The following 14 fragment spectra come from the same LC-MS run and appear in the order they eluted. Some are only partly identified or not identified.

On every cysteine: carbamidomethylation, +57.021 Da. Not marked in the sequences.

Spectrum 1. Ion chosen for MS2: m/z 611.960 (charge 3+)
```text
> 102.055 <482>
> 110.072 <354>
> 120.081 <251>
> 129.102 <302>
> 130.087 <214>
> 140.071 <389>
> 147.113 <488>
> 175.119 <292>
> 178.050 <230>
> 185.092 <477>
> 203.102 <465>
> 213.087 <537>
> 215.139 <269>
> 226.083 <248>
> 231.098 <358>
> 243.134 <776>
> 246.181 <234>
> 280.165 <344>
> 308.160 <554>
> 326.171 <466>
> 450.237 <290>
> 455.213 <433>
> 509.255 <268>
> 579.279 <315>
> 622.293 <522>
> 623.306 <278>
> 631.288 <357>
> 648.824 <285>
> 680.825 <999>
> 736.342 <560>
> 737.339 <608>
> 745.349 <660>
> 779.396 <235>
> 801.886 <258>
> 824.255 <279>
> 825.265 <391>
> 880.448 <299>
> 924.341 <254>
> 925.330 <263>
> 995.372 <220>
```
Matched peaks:
102.055  a1
110.072  immonium H
129.102  y1-H2O
130.087  y1-NH3
147.113  y1
203.102  a2
213.087  b2-H2O
215.139  int(TL)
231.098  b2
243.134  int(LE)
246.181  y2
326.171  b3-H2O
450.237  y4
455.213  b4-H2O
509.255  y9²⁺
579.279  y5
631.288  y11²⁺
648.824  y12-CH4SO²⁺
680.825  y12²⁺
736.342  y13-H2O²⁺
745.349  y13²⁺
779.396  y7
801.886  y14²⁺
880.448  y8
Putative peptide: ETLEVEDHTSLEGM(+15.99)VK as its M+1 isotope [very high, 99%]
Modifications: oxidation on M14
Chemical formula: C76H125N19O31S
Neutral mass: 1832.858 Da (M+1 peak)

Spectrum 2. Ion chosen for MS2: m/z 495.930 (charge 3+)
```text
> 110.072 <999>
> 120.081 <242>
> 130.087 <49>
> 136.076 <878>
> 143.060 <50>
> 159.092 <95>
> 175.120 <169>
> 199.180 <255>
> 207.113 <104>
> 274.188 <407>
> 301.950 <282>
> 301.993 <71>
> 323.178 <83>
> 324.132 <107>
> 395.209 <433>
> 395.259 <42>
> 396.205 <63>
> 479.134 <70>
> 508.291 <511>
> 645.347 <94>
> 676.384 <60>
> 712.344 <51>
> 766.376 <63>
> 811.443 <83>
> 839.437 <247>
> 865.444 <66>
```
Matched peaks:
110.072  immonium H
120.081  immonium F
136.076  immonium Y
175.120  y1
323.178  y5²⁺
395.209  y3
508.291  y4
645.347  y5
676.384  b6
839.437  b7
Putative peptide: RFTLGTYHIYGR as its M+2 isotope [moderate, 75%] or something unlisted [very low, 25%]
Neutral mass: 1484.768 Da (M+2 peak)

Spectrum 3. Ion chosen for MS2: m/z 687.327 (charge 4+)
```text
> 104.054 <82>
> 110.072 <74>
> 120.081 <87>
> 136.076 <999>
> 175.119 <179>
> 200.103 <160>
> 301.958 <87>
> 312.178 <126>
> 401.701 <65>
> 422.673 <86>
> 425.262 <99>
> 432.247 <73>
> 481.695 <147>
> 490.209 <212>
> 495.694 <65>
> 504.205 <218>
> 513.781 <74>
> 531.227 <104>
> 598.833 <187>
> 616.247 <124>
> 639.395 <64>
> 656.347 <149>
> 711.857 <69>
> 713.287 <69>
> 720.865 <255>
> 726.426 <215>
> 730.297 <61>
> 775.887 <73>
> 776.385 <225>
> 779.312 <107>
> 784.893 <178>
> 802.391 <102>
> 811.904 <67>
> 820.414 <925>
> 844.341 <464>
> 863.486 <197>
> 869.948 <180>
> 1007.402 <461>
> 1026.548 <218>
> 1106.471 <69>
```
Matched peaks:
104.054  immonium M
110.072  immonium H
136.076  immonium Y
175.119  y1
200.103  int(AQ)
312.178  y2
422.673  b8²⁺
425.262  y3
432.247  y7²⁺
495.694  b9-NH3²⁺
504.205  b9²⁺
513.781  y8²⁺
598.833  y10²⁺
639.395  y5
656.347  y11²⁺
711.857  y12-H2O²⁺
720.865  y12²⁺
726.426  y6
730.297  b7
775.887  y13-H2O²⁺
776.385  y13-NH3²⁺
784.893  y13²⁺
811.904  y14-NH3²⁺
820.414  y14²⁺
844.341  b8
863.486  y7
869.948  y15²⁺
1007.402  b9
1026.548  y8
1106.471  b10
Putative peptide: MPHGGSYNYVAQEDGIYHSTLIHR as its M+1 isotope [very high, 99%]
Modifications: none
Chemical formula: C121H177N35O37S
Neutral mass: 2745.279 Da (M+1 peak)

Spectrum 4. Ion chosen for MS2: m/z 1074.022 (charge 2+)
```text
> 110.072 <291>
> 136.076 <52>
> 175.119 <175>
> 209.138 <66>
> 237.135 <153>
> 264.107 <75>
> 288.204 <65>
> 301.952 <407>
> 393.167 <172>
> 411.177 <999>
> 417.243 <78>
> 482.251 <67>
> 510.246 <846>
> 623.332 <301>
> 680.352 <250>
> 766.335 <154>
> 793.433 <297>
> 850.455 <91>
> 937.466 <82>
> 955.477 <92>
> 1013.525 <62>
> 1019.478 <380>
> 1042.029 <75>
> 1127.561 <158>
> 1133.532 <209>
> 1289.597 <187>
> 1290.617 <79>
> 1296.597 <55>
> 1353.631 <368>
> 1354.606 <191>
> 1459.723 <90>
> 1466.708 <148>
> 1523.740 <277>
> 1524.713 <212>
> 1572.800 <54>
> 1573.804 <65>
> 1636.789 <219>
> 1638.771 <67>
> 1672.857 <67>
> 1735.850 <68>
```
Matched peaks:
110.072  immonium H
136.076  immonium Y
175.119  y1
209.138  int(HV-CO)
237.135  int(HV)
288.204  y2
393.167  b3-H2O
411.177  b3
417.243  y3
482.251  a4
510.246  b4
623.332  b5
680.352  b6
766.335  y6
793.433  b7
850.455  b8
955.477  y9-CH4SO
1013.525  b9
1019.478  y9
1127.561  b10
1133.532  y10
1296.597  y11
1353.631  y12
1459.723  y14-CH4SO
1466.708  y13
1523.740  y14
1572.800  y15-CH4SO
1573.804  y15-CH4SO+i
1636.789  y15
1735.850  y16
Putative peptide: SWHVLGLGYNPGVSM(+15.99)DEIR as its M+1 isotope [very high, 99%]
Modifications: oxidation on M15
Chemical formula: C95H144N26O29S
Neutral mass: 2146.029 Da (M+1 peak)

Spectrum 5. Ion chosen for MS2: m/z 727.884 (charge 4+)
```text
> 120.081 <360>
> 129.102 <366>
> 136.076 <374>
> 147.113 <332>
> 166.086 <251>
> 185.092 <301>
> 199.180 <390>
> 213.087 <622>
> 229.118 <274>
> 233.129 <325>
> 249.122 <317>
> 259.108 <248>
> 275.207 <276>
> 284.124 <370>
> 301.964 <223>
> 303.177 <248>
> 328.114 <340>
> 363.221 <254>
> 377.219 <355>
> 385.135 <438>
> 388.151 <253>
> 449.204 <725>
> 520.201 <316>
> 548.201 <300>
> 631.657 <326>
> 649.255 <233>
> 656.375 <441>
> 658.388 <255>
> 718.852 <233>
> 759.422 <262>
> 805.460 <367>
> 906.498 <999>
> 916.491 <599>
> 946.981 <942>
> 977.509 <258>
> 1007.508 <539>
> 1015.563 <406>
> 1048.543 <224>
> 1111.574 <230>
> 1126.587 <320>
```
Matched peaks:
129.102  y1-H2O
136.076  immonium Y
147.113  y1
275.207  y2
377.219  b6²⁺
631.657  y17³⁺
656.375  b5
916.491  b7
946.981  y17²⁺
1015.563  b8
1111.574  y10
1126.587  y20²⁺
Putative peptide: KVELWPYVPYDVVAHPYAAGVYDKK as its M+1 isotope [high, 90%]
Modifications: none
Chemical formula: C141H203N31O36
Neutral mass: 2907.507 Da (M+1 peak)

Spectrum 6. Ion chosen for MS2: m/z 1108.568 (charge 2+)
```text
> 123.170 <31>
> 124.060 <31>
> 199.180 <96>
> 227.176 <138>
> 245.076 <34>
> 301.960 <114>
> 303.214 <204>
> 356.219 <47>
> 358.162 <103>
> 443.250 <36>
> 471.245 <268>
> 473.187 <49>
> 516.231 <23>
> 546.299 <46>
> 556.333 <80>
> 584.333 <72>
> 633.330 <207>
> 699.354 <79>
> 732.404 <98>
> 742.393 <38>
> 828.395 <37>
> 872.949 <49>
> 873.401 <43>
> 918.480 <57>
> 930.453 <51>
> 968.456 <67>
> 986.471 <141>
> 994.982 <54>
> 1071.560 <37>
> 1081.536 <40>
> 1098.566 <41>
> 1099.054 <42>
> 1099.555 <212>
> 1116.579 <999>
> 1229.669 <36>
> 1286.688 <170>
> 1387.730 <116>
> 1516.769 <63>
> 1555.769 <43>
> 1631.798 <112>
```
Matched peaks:
199.180  a2
227.176  b2
245.076  int(ED)
303.214  y2
356.219  b3
358.162  int(LED)
443.250  a4
471.245  b4
473.187  int(EDID)
546.299  y5
556.333  a5
584.333  b5
633.330  y6
699.354  b6
732.404  y7
828.395  b7
872.949  y16²⁺
918.480  y8
930.453  y17²⁺
968.456  b9-H2O
986.471  b9
994.982  y18²⁺
1071.560  a10
1081.536  b10-H2O
1098.566  y10-H2O
1099.054  parent-H2O²⁺
1099.555  b10
1116.579  y10
1229.669  y11
1286.688  y12
1387.730  y13
1516.769  y14
1631.798  y15
Putative peptide: LLEDIDETGIPTWVSGADRK as its M+1 isotope [very high, 99%]
Modifications: none
Chemical formula: C97H155N25O34
Neutral mass: 2215.121 Da (M+1 peak)

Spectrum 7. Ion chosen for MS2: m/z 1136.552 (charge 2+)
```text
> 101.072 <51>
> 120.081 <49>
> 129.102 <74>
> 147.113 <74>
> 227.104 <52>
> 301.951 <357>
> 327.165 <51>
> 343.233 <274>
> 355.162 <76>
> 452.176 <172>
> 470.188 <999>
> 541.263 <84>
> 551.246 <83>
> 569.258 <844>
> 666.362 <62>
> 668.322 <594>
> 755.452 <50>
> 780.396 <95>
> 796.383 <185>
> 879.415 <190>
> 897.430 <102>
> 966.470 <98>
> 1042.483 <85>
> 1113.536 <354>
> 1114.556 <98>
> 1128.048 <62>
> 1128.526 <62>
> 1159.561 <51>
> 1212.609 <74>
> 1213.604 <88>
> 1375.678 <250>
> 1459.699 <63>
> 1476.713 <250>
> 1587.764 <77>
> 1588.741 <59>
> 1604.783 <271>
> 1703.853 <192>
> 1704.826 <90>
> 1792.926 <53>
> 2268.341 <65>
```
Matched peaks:
129.102  y1-H2O
147.113  y1
551.246  b5-H2O
569.258  b5
796.383  y6
879.415  y7-H2O
897.430  y7
1587.764  y13
Putative peptide: RPEDANYTVDVLTRCM(+15.99)VSK as its M+2 isotope [low, 50%] or something unlisted [low, 50%]
Neutral mass: 2271.089 Da (M+2 peak)

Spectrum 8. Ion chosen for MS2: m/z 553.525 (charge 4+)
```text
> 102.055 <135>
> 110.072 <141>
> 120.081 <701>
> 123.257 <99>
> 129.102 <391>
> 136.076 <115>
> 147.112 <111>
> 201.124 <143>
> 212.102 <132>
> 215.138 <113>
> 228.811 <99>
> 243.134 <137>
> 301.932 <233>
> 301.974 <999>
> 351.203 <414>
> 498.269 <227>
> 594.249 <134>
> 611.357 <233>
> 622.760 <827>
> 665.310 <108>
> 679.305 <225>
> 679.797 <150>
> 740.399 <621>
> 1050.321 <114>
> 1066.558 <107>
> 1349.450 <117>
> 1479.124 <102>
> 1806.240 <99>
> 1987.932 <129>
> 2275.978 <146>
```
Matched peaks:
102.055  immonium E
110.072  immonium H
120.081  immonium F
129.102  y1-H2O
147.112  y1
215.138  int(IE-CO)
243.134  int(IE)
351.203  y3
498.269  y4
594.249  b10²⁺
611.357  y5
622.760  b11²⁺
679.305  b12²⁺
740.399  y6
Putative peptide: RGFVEAHCDDGLIEIFGFK as its M+1 isotope [high, 90%]
Modifications: only the fixed ones
Chemical formula: C100H148N26O29S
Neutral mass: 2210.071 Da (M+1 peak)

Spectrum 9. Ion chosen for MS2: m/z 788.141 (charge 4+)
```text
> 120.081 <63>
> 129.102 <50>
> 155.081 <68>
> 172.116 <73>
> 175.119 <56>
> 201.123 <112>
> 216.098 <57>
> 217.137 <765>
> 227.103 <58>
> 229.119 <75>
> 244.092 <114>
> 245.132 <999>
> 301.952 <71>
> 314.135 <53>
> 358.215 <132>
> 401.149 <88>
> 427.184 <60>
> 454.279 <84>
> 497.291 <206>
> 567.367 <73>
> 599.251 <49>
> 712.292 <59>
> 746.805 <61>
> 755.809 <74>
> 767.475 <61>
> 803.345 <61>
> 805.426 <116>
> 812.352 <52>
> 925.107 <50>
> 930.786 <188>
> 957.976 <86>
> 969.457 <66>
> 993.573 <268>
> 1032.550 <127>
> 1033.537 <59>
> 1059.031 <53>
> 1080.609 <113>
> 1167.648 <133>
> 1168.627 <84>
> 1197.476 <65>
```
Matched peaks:
129.102  y1-H2O
155.081  int(PG)
201.123  int(LS)
216.098  int(QS)
217.137  a2
227.103  int(PE)
229.119  int(DL)
245.132  b2
314.135  int(SPE)
358.215  b3
401.149  int(PGMD)
454.279  y4
497.291  y9²⁺
567.367  y5
767.475  y7
930.786  y26³⁺
993.573  y9
1080.609  y10
1167.648  y11
Putative peptide: MIIPGMDLSDEHQSPESLSSPESLLGHIK as its M+2 isotope [high, 90%]
Modifications: none
Chemical formula: C135H219N35O47S2
Neutral mass: 3148.535 Da (M+2 peak)

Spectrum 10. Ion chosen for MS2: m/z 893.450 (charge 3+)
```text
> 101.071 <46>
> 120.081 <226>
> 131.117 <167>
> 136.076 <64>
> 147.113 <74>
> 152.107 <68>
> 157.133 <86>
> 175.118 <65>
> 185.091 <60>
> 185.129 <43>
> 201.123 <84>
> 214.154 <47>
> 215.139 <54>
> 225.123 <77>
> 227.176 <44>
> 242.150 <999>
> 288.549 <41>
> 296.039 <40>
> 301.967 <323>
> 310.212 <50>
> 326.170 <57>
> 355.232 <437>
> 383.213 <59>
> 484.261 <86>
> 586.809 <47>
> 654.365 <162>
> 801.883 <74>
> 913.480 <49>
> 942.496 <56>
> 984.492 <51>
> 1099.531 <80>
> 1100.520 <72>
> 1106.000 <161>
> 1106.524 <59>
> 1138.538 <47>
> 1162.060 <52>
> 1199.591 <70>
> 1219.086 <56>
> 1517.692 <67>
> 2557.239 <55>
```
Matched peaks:
101.071  immonium Q
120.081  immonium F
175.118  y1
201.123  int(LS)
214.154  a2
215.139  int(LT)
225.123  b2-NH3
227.176  int(IL)
242.150  b2
355.232  b3
383.213  y3
484.261  y4
654.365  y6
913.480  y8
984.492  y9
1099.531  y10
1162.060  y21²⁺
1517.692  y14
Putative peptide: LQILSTDFIEGDFVDACVGLTHAR as its M+1 isotope [high, 90%]
Modifications: only the fixed ones
Chemical formula: C118H185N31O38S
Neutral mass: 2677.328 Da (M+1 peak)

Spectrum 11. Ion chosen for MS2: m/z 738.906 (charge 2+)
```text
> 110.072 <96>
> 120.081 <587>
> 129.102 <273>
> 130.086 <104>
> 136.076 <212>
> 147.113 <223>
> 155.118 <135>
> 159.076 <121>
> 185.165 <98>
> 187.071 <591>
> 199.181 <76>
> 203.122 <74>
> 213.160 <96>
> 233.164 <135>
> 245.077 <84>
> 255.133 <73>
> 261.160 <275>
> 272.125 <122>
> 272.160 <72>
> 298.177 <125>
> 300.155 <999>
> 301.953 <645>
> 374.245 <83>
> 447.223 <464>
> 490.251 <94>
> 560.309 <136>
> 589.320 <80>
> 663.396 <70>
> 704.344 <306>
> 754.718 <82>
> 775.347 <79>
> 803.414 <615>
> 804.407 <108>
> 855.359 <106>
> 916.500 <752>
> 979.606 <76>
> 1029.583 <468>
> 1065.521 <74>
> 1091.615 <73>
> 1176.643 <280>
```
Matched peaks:
120.081  immonium F
129.102  y1-H2O
130.086  y1-NH3
147.113  y1
159.076  a2
185.165  int(IV-CO)
187.071  b2
213.160  int(IV)
233.164  int(LF-CO)
245.077  int(DE)
261.160  int(LF)
272.160  a3
300.155  b3
374.245  int(LFL)
447.223  b4
490.251  y4
560.309  b5
589.320  y5
704.344  y6
803.414  y7
916.500  y8
1029.583  y9
1176.643  y10
Putative peptide: DALFLIVDVDEVK as its M+1 isotope [very high, 99%]
Modifications: none
Chemical formula: C68H110N14O22
Neutral mass: 1475.797 Da (M+1 peak)

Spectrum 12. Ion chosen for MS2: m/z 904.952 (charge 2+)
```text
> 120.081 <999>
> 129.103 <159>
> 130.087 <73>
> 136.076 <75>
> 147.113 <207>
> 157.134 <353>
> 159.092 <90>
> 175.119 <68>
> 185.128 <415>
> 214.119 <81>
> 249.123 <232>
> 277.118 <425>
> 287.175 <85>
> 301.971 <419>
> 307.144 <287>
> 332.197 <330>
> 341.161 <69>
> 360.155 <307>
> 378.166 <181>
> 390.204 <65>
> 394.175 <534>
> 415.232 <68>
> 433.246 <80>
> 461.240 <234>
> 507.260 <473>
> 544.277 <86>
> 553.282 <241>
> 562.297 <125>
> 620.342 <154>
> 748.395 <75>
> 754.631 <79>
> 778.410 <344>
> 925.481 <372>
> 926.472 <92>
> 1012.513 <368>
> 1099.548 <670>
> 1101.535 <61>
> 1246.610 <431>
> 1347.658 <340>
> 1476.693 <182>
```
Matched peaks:
120.081  immonium F
129.103  y1-H2O
130.087  y1-NH3
147.113  y1
157.134  a2
185.128  b2
249.123  int(TF)
277.118  int(FE)
307.144  y2
332.197  b3
360.155  int(FET-H2O)
378.166  int(FET)
390.204  int(LFE)
394.175  y3
433.246  a4
461.240  b4
507.260  y4
544.277  b5-H2O
620.342  y5
778.410  y7
925.481  y8
1012.513  y9
1099.548  y10
1246.610  y11
1347.658  y12
1476.693  y13
Putative peptide: ALFETFSSFGTILSCK as its M+1 isotope [very high, 99%]
Modifications: only the fixed ones
Chemical formula: C83H126N18O25S
Neutral mass: 1807.889 Da (M+1 peak)

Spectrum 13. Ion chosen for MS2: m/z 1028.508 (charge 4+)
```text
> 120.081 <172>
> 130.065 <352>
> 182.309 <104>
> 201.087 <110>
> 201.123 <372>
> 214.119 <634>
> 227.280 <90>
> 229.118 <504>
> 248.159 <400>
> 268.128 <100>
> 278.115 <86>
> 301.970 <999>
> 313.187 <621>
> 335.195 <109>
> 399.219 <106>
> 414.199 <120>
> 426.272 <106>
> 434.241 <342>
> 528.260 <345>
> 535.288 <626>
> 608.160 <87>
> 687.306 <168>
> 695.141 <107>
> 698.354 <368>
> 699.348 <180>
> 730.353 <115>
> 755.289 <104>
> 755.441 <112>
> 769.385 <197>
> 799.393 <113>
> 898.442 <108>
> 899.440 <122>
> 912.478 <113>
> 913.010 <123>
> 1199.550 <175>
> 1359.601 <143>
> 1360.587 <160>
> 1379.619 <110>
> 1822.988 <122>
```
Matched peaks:
201.087  int(EA)
201.123  a2
229.118  b2
248.159  y2
414.199  int(PTSQ)
434.241  y3
528.260  b5
535.288  y4
698.354  y5
730.353  b7
769.385  y6
898.442  y7
899.440  y7+i
1199.550  y10
1359.601  y11
1822.988  b17
Putative peptide: EVVEAMATLNEKPLILALSNPTSQAECTAEEAYTWTK as its M+2 isotope [low, 60%] or EVVEAMATLNEKPLILALSN(+0.98)PTSQAECTAEEAYTWTK as its M+1 isotope [very low, 20%] or EVVEAMATLN(+0.98)EKPLILALSNPTSQAECTAEEAYTWTK as its M+1 isotope [very low, 5%] or something unlisted [very low, 15%]
The extra dalton could be deamidation or an isotope peak.
Neutral mass: 4110.003 Da (M+2 peak)

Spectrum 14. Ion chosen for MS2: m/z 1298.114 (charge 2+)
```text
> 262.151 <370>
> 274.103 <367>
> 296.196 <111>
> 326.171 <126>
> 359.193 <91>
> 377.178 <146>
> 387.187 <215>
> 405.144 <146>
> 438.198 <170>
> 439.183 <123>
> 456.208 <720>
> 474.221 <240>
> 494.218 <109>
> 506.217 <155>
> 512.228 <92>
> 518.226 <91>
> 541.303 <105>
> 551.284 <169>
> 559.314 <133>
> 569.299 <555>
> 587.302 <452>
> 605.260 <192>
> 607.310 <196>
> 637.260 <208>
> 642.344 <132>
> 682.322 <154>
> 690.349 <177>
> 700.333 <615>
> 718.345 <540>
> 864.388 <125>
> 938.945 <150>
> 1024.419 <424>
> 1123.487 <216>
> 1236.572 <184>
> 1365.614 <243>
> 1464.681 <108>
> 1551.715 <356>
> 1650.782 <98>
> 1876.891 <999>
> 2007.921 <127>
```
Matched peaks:
262.151  y2
274.103  b3
326.171  int(PEV)
359.193  a4
377.178  y3
387.187  b4
456.208  b5-H2O
474.221  b5
506.217  y4
569.299  b6-H2O
587.302  b6
637.260  y5
690.349  a7
700.333  b7-H2O
718.345  b7
864.388  y7
938.945  y16²⁺
1024.419  y8
1123.487  y9
1236.572  y10
1365.614  y11
1464.681  y12
1551.715  y13
1650.782  y14
1876.891  y16
2007.921  y17
Putative peptide: TGDLSLMPEVSVELVCNLMEDSR as its M+1 isotope [very high, 99%]
Modifications: only the fixed ones
Chemical formula: C107H180N28O40S3
Neutral mass: 2594.213 Da (M+1 peak)

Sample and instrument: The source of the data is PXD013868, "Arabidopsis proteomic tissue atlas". organism=Arabidopsis thaliana. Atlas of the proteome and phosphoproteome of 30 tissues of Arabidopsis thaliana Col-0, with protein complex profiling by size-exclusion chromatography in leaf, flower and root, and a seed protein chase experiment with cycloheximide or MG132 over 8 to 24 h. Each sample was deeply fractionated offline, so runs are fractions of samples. The sample: strain: Columbia-0; genotype: wild type. Digestion: trypsin. The peptide ions were fragmented by HCD; the mass spectrometer was Q Exactive HF.